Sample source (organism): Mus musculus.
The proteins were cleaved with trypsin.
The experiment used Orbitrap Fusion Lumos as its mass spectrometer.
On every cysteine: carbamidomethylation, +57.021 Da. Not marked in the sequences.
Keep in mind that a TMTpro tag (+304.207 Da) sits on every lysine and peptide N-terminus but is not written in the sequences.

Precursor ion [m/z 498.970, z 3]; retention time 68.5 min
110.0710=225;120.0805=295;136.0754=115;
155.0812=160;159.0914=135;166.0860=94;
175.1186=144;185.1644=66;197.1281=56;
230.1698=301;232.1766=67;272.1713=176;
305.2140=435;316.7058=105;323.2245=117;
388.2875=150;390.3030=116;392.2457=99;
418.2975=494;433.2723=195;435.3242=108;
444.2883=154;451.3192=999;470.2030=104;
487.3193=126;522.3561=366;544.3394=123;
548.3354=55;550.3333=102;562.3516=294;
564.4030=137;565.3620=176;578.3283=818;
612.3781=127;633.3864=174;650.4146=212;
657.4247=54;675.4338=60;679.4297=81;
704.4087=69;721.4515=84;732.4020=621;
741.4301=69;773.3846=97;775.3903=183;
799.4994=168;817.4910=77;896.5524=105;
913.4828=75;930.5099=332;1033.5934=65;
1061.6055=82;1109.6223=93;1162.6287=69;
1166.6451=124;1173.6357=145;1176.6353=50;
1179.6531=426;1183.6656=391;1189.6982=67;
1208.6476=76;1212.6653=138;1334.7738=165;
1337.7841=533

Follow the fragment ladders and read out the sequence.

Neutral precursor mass: 1493.888 Da, from m/z 498.970 at charge 3+.

Reading the y ions from the C-terminus, with water plus a proton (19.018) as the start:
y1 451.3192: +432.3014 = K(+304.21)
y2 522.3561: +71.0369 = A
y3 650.4146: +128.0585 = Q
From: last y ion; to: whole peptide (MH+); difference: 844.48 = residues not identified by this step

b series, N-terminal end first, starting from the mass of a proton (1.007):
b1 418.2975: +417.2902 = L/I with the terminal +304.21
b2 578.3283: +160.0308 = C(+57.02)
b4 732.4020: +154.0737 = perhaps G + P (order unknown)

Joining the ladders at b 732.4020 and y 650.4146: 113.09 = L/I

Combined: LC[154.0737 Da]LQAK. These steps give only the mass of each gap. Read L as L or I.

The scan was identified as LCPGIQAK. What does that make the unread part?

PG weighs 154.074, for the gap of 154.0737.
The whole peptide comes to 1493.889 Da, against 1493.888 measured.

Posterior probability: 99%
Assigned peaks:
y1 451.3192
y2 522.3561
y3 650.4146
b1 418.2975
b2 578.3283
b4 732.4020
y3-NH3 633.3864
a1 390.3030
a2 550.3333
a4 704.4087
intact tag 305.2140